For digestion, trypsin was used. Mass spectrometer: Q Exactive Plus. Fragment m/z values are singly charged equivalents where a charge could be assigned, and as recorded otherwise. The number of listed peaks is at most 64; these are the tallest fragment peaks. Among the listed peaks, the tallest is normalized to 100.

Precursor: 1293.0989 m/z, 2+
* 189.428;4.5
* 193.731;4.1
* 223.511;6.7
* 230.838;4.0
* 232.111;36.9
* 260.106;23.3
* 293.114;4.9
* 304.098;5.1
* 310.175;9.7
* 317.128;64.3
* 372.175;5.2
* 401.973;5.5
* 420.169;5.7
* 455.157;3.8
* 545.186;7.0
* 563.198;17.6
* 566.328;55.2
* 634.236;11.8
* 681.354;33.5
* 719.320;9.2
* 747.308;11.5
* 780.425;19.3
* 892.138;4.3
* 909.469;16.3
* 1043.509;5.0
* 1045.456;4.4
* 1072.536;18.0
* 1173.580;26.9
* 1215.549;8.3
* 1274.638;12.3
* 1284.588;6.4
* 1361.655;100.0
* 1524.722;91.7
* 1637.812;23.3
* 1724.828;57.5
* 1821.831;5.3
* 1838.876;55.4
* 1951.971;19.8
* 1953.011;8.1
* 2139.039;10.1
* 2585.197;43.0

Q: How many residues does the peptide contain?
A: 22 residues.

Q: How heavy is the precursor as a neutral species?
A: Subtract 1.00728 from the m/z and multiply the result by 2: 2584.183 Da.

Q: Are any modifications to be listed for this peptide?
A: Yes. To be listed: carbamidomethylation on C1.

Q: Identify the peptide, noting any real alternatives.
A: {"C[Carbamidomethyl]VGMDALNSLYSTTYEVDQKYK": 0.99}

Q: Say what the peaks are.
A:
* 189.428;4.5 [?]
* 193.731;4.1 [?]
* 223.511;6.7 [?]
* 230.838;4.0 [?]
* 232.111;36.9 [a2]
* 260.106;23.3 [b2]
* 293.114;4.9 [internal-YE]
* 304.098;5.1 [internal-GMD]
* 310.175;9.7 [y2]
* 317.128;64.3 [b3]
* 372.175;5.2 [?]
* 401.973;5.5 [?]
* 420.169;5.7 [?]
* 455.157;3.8 [?]
* 545.186;7.0 [b5-H2O]
* 563.198;17.6 [b5]
* 566.328;55.2 [y4]
* 634.236;11.8 [b6]
* 681.354;33.5 [y5]
* 719.320;9.2 [a7]
* 747.308;11.5 [b7]
* 780.425;19.3 [y6]
* 892.138;4.3 [?]
* 909.469;16.3 [y7]
* 1043.509;5.0 [?]
* 1045.456;4.4 [?]
* 1072.536;18.0 [y8]
* 1173.580;26.9 [y9]
* 1215.549;8.3 [?]
* 1274.638;12.3 [y10]
* 1284.588;6.4 [precursor-NH3++]
* 1361.655;100.0 [y11]
* 1524.722;91.7 [y12]
* 1637.812;23.3 [y13]
* 1724.828;57.5 [y14]
* 1821.831;5.3 [y15-NH3]
* 1838.876;55.4 [y15]
* 1951.971;19.8 [y16]
* 1953.011;8.1 [?]
* 2139.039;10.1 [?]
* 2585.197;43.0 [precursor]

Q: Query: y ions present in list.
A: y2, y4, y5, y6, y7, y8, y9, y10, y11, y12, y13, y14, y15 and y16.

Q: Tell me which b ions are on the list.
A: b2, b3, b5, b6 and b7.

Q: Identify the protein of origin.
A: 4-hydroxybutyryl-CoA dehydratase (NVIE_017160, A0A060HL93), residues 102 to 123.

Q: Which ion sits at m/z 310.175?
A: Ion: y2. m/z: 310.175. Corresponds to the last 2 residues (YK), charge 1+.